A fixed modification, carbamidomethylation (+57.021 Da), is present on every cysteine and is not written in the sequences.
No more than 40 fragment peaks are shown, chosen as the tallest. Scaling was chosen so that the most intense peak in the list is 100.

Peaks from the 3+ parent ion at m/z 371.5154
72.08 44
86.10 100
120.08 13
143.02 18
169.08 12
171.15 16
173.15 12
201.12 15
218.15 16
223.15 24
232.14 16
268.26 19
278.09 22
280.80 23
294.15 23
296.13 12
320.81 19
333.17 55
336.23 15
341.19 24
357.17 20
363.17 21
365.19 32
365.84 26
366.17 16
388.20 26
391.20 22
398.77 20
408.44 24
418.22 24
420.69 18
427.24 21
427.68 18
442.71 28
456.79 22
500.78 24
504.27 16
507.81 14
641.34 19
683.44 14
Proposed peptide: no confident match

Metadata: Taxonomy: Morus alba. Sample details: material: suspension culture cells; extract: total protein, phenol extraction, tryptic digest. The digesting enzyme was trypsin. The fragmentation method was CID, and the measurements were made on 6550 iFunnel Q-TOF LC/MS.